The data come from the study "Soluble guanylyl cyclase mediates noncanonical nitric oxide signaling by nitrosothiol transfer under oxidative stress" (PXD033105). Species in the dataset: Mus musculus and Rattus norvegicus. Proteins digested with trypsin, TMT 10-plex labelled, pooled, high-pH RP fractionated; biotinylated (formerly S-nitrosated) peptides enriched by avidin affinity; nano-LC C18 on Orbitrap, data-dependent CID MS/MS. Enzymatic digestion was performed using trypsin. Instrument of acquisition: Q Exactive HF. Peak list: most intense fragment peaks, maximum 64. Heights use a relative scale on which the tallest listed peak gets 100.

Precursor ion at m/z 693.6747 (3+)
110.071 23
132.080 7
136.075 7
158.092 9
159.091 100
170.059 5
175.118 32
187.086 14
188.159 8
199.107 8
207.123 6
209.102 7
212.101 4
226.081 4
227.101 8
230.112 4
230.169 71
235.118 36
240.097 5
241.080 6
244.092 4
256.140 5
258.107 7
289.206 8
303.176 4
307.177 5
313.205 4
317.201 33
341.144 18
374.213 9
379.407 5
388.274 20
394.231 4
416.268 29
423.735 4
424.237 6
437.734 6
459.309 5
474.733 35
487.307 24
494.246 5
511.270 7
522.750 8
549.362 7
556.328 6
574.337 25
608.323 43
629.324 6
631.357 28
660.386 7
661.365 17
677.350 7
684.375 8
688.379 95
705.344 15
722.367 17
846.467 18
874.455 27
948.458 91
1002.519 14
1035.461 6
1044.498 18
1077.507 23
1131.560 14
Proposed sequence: (tmt)-SVASGGWQEPENPHAQR
Conf.: 0.99
Also possible: none close
Molecular formula: C86[13C]4H136N27[15N]O29 | Mass error: -5.3 ppm | Backbone bonds with an ion: 15 of 16 | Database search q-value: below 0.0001
Interpreted peaks:
110.071: Imm-H
158.092: y_1-NH3
159.091: Imm-W
175.118: y_1
199.107: int EP-CO
207.123: int PH-CO
209.102: int HA
212.101: int NP
226.081: int EN-H2O
227.101: int EP
230.112: int QE-CO
230.169: whole tag
235.118: int PH
240.097: int QE-H2O
244.092: int EN
256.140: y_4 2+
258.107: int QE
289.206: a_1
303.176: y_2
317.201: b_1
341.144: int PEN
374.213: y_3
388.274: a_2
416.268: b_2
459.309: a_3
474.733: y_8 2+
487.307: b_3
494.246: y_4-NH3
511.270: y_4
556.328: b_4-H2O
574.337: b_4
608.323: y_5
631.357: b_5
660.386: a_6
688.379: b_6
705.344: y_6-NH3
722.367: y_6
846.467: a_7
874.455: b_7
948.458: y_8
1002.519: b_8
1077.507: y_9
1131.560: b_9